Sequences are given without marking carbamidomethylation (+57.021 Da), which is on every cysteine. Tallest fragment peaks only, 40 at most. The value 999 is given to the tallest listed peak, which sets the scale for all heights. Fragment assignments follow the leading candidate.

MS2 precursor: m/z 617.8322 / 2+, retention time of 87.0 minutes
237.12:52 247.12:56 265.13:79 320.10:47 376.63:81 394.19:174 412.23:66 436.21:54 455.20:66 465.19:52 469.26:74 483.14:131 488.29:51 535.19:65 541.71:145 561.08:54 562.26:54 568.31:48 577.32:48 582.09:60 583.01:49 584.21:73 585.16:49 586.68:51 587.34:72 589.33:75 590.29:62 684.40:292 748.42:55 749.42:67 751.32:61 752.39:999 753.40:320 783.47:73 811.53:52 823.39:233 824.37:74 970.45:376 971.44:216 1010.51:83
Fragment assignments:
a2: 237.12
b2-H2O: 247.12
b2: 265.13
y7(2+): 376.63
b3-H2O: 394.19
a4: 455.20
b4-H2O: 465.19
y4: 469.26
b4: 483.14
y5: 568.31
b7-H2O: 748.42
y7: 752.39
y7 M+1: 753.40
y8: 823.39
y8 M+1: 824.37
y9: 970.45
y9 M+1: 971.44
Sequence: YTFAPSVSLNK(+8) - 0.99
Formula: C51[13C]6H87N11[15N]2O17; Calculated monoisotopic mass: 1233.6485 Da; Precursor mass error: +1.1 ppm; Explained intensity: 64%; Bond coverage: 5 of 10; Protein match: PDZ and LIM domain protein 7 (PDLIM7, Q9NR12); Residues: 104-114; Species: Homo sapiens; Measured neutral mass: 1233.650 Da; Order taken from the database: Y1-T2, P5-S6, S8-K11

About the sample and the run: The sample was obtained from Homo sapiens. The study identifies interaction partners of the retromer-associated sorting nexin SNX3 in human cells to understand how SNX3-retromer sorts the Wnt chaperone Wntless. GFP, GFP-SNX3 and GFP-SNX12 expressing RPE-1 cells were SILAC-labelled, immunoisolated with GFP traps, pooled and analysed together in one multiplexed LC-MS/MS dataset. Recorded for this sample: strain: RPE-1; material: cell lysate; extract: GFP nanotrap immunoprecipitation; silac channels: GFP (light), GFP-SNX3 (medium), GFP-SNX12 (heavy). Enzyme: trypsin. Peptides were fragmented with CID and the spectra were recorded on LTQ Orbitrap Velos. Fragment m/z values are accurate only to about 0.5.